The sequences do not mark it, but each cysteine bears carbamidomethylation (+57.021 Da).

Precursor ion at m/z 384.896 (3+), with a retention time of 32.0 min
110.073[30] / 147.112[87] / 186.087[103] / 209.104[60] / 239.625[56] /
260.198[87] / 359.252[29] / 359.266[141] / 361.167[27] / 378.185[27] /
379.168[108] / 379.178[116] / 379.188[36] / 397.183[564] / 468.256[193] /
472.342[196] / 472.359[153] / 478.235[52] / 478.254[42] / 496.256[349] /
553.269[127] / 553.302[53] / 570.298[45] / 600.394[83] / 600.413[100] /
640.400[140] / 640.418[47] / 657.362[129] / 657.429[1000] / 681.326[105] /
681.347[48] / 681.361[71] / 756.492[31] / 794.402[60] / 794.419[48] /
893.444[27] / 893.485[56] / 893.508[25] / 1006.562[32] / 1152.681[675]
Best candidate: HASTVGQLVLK
Chance of being right: 99%
Alternative assignments: none
PTMs: none | Elemental formula: C51H89N15O15 | Theoretical neutral mass: 1151.6663 Da | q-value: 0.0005 | Measured neutral mass: 1151.666 Da
Peak identities: 147.112 y1, 260.198 y2, 359.266 y3, 472.342 y4, 600.413 y5, 657.429 y6, 756.492 y7, 209.104 b2, 397.183 b4, 496.256 b5, 553.269 b6, 681.326 b7, 794.419 b8, 893.485 b9, 1006.562 b10, 640.400 y6-NH3, 379.168 b4-H2O, 478.235 b5-H2O, 239.625 b5-H2O++, 468.256 a5, 1152.681 precursor, 186.087 int. GQ, 110.073 immonium H

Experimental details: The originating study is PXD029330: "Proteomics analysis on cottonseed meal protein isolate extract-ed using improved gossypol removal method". The sample was sourced from Gossypium hirsutum. Experimental condition: material: cottonseed meal protein isolate; treatment: gossypol removal (phosphoric acid in ethanol). Digestion enzyme: trypsin. Note that the instrument was TripleTOF 6600.